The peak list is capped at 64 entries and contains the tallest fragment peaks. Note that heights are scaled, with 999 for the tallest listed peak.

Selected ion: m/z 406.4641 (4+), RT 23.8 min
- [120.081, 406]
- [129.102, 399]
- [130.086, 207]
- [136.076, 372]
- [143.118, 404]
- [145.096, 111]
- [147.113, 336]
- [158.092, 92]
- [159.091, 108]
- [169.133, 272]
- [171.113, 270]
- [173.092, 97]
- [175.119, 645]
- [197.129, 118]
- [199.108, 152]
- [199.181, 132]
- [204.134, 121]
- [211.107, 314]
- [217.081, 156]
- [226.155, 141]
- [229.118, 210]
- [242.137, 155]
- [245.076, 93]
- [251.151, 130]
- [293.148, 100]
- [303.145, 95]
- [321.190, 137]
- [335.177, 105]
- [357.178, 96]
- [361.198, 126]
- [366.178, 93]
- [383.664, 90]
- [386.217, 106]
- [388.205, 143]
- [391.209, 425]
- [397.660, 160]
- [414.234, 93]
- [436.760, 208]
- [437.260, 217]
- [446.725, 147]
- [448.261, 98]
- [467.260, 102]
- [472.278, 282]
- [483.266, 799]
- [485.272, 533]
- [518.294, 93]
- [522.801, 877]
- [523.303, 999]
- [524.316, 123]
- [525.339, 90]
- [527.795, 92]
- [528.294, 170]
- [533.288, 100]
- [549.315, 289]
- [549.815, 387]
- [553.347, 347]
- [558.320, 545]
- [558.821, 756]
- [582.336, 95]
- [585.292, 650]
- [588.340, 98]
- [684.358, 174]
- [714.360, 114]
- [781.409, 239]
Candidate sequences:
1. KPTSALDEPVSHWR - 0.99
Elemental formula: C72H111N21O22
Share of listed intensity explained: 24%
Cleavages seen: 8 of 13
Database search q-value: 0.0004
Taxon: Homo sapiens
Order not fixed by the main ion series: K1-P2, T3-S4, L6-E8, S11-H12
Assigned peaks: y4 585.292 | y1 175.119 | b5 485.272 | y6 2+ 391.209 | y6 781.409 | y5 684.358 | b4-NH3 2+ 199.108 | y7-H2O 2+ 446.725 | b2 226.155 | y2 361.198 | imm. W 159.091 | b5-H2O 467.260 | y4 2+ 293.148 | PTSA internal 357.178 | b4 414.234 | y1-NH3 158.092

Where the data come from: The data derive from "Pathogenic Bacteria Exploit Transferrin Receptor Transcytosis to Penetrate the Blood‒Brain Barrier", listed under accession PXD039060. Material from Homo sapiens was analysed. The proteins had been digested by trypsin. Run on Q Exactive HF, fragmented with HCD.